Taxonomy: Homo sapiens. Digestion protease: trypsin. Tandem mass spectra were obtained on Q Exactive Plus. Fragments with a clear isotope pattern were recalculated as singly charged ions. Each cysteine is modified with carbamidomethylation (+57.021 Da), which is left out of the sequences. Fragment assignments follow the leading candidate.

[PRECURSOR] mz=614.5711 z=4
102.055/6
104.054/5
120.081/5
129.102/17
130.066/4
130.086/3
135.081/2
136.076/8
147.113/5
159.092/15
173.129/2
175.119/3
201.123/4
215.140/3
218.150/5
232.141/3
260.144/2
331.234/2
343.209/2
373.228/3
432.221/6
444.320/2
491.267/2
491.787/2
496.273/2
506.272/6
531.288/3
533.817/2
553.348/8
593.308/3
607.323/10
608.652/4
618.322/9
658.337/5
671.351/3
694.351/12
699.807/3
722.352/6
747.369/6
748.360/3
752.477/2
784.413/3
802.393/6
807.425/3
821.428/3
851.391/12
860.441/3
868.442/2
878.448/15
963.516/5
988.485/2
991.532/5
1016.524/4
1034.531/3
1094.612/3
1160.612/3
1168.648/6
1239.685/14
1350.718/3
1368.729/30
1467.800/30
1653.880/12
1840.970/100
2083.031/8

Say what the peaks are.
175.119: y1 | 343.209: y3 | 553.348: y5 | 752.477: y7 | 491.787: y9^2 | 1168.648: y10 | 1239.685: y11 | 1368.729: y12 | 1467.800: y13 | 1653.880: y14 | 2083.031: y18 | 260.144: b2 | 373.228: b3 | 671.351: b6 | 802.393: b7 | 988.485: b8 | 1350.718: y12-H2O | 102.055: immonium E | 104.054: immonium M | 159.092: immonium W

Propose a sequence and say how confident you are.
MKIPSNMWVEAWETAKPIPAR
Assignment confidence: very strong, 99%

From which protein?
Rab3 GTPase-activating protein catalytic subunit (RAB3GAP1, Q15042), residues 729 to 749.